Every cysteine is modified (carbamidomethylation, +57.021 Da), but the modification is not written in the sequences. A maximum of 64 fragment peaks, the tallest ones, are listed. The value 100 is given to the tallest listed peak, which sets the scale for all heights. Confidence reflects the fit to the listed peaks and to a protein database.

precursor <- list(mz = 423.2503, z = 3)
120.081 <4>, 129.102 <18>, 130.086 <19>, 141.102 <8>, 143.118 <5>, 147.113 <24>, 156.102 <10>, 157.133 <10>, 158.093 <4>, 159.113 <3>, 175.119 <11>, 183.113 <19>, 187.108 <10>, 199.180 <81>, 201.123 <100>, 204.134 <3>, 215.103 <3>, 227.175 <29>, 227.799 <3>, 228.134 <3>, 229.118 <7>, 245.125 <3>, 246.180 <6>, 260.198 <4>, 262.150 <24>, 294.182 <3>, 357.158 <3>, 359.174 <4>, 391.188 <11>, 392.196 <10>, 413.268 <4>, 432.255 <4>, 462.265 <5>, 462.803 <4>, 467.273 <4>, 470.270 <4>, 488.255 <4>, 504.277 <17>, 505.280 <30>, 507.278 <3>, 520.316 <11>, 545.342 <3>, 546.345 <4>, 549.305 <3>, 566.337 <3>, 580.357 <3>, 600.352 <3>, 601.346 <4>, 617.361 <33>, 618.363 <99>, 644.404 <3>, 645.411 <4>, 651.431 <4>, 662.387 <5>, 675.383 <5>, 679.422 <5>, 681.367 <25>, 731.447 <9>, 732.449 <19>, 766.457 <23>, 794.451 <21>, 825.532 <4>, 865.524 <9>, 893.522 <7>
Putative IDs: {"DIDVVRPNIVK": "99%"}
Modified residues: none
Formula: C56H98N16O17
Calculated monoisotopic mass: 1266.7296 Da
Explained intensity: 25%
Cleavages seen: 5 of 10
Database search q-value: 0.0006
Species: Mus musculus
Observed mass: 1266.729 Da
Identified fragments:
y1-H2O	129.102
y1-NH3	130.086
y1	147.113
a2	201.123
b2	229.118
y2	246.180
y7^2	413.268
y8^2	462.803
internal VRPN	467.273
internal DVVR	470.270
y9^2	520.316
y7	825.532

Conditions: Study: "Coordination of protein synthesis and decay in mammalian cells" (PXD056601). Sample from Mus musculus. Digestion: trypsin. Tandem mass spectra were obtained on Orbitrap Exploris 480 by means of HCD fragmentation.